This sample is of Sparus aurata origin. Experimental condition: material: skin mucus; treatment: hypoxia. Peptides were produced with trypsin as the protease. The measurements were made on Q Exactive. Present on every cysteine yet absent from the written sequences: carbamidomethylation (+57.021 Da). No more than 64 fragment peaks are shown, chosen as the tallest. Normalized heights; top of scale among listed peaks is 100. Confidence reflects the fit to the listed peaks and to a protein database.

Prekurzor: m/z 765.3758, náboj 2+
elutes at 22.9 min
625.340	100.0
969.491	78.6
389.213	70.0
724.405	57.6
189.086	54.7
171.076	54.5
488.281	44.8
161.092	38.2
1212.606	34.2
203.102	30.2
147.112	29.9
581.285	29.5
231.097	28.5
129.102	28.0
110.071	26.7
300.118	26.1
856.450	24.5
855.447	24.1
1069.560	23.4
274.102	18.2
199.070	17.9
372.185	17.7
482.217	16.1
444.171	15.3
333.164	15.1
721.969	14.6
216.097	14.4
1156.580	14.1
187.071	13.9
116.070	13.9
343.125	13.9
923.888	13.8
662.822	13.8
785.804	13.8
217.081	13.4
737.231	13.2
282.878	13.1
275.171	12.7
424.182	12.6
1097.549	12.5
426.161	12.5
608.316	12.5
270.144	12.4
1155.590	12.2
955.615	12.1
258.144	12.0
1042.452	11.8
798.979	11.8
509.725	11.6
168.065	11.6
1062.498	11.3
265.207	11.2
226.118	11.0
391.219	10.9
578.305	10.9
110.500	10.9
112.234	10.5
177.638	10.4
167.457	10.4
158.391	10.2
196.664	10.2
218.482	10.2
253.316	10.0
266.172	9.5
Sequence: TSEGSVNMVHVNQK (confidence 99%)
Calculated monoisotopic mass: 1528.7304 Da
Precursor mass error: +4.3 ppm
Share of listed intensity explained: 64%
Bond coverage: 11 of 13
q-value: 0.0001
Precursor neutral mass: 1528.737 Da
Stretches of unproven order: T1-S2, S5-V6
Assignments: y(1) +K (147.11), y(2) +Q (275.17), y(3) +N (389.21), y(4) +V (488.28), y(5) +H (625.34), y(6) +V (724.41), y(7) +M (855.45), y(8) +N (969.49), y(10) +SV (1155.59), y(11) +G (1212.61), b(2) +TS (189.09), b(10) (1042.45), y(1)-H2O (129.10), y(2)-NH3 (258.14), y(3)-NH3 (372.19), y(5)-NH3 (608.32), y(12)-NH3^2+ (662.82), b(2)-H2O (171.08), b(3)-H2O (300.12), b(5)-H2O (444.17), a(2) (161.09), internal-EG (187.07), internal-SE-H2O (199.07), internal-SE (217.08), internal-SEG (274.10), internal-NMVH (482.22), immonium H (110.07), y(7) isotope (856.45)